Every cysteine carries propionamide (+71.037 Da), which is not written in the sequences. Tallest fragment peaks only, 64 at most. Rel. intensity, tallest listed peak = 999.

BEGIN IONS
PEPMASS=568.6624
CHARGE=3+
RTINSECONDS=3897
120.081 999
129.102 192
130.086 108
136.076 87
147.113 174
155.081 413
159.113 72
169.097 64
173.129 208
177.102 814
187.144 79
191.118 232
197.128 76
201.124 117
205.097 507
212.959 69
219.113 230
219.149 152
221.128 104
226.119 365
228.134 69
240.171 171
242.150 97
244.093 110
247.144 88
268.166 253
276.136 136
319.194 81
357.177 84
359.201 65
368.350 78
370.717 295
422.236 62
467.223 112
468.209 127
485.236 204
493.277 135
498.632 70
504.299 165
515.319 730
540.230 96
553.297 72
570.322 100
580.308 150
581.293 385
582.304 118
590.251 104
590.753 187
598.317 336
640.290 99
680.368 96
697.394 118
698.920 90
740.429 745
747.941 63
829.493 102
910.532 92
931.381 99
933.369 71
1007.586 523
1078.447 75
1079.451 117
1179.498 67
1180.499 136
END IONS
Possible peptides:
  QLENIVPGLPQPVATK (0.99)
Modifications: none
Theoretical neutral mass: 1702.9618 Da
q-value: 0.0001
Protein: Renalase, FAD dependent amine oxidase (RNLS, A0AAA9RSY3)
Neutral mass: 1702.965 Da
Order taken from the database: Q1-L2, E3-N4, G8-L9, P10-Q11, P12-V13, A14-T15
Identified fragments:
740.429: y7
515.319: y5
1007.586: y10
581.293: b5-NH3
598.317: b5
370.717: y7++
268.166: PGL internal
485.236: b4
129.102: y1-H2O
147.113: y1
504.299: y10++
580.308: b5-H2O
493.277: PGLPQ internal
468.209: b4-NH3
697.394: b6
201.124: y4-NH3++
467.223: b4-H2O
130.086: y1-NH3
570.322: a5
242.150: b2
680.368: b6-NH3
910.532: y9
357.177: LEN internal
319.194: y3

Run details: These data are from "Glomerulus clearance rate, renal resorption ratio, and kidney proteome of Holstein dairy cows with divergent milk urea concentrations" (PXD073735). Sample source (organism): Bos taurus. Recorded for this sample: strain: German Holstein; material: kidney cortex and medulla; medium: total mixed ration, 15% crude protein. Proteolysis was carried out with trypsin. Instrument: Q Exactive HF.